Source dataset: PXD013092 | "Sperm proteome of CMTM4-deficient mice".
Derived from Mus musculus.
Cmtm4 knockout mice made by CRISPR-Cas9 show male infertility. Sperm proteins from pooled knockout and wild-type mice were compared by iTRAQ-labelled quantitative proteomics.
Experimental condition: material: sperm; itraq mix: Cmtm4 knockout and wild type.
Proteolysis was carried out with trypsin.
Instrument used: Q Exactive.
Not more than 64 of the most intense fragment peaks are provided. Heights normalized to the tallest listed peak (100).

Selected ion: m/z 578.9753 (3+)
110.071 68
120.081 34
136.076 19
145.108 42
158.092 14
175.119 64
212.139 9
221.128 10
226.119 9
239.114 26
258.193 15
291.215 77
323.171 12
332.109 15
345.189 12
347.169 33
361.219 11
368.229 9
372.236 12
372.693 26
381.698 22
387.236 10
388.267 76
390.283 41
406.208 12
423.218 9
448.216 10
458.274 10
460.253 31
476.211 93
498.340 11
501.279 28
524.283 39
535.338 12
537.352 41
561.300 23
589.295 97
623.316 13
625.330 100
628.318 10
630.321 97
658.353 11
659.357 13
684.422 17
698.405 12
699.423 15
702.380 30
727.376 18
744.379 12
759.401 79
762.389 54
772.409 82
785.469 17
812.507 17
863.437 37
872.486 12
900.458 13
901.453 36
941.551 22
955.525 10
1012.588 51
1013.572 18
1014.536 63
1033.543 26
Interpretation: (+144.10)-SDELLGLTHTYSVR [99%]
Modified residues: an iTRAQ 4-plex tag on the N-terminus; Formula: C73[13C]3H123N20[15N]O25; Monoisotopic mass: 1733.9070 Da; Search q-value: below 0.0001; Protein's organism: Mus musculus; Observed mass: 1733.904 Da
Peak identities: immonium H 110.071, immonium Y 136.076, intact tag 145.108, y1-NH3 158.092, y1 175.119, int(TH) 239.114, b2 347.169, y3 361.219, y6-H2O++ 372.693, y6++ 381.698, y7-H2O++ 423.218, a3 448.216, b3 476.211, y4 524.283, a4 561.300, b4 589.295, y5 625.330, b5 702.380, y6-H2O 744.379, b6 759.401, y6 762.389, y7 863.437, b7 872.486, b8-H2O 955.525, y9 1033.543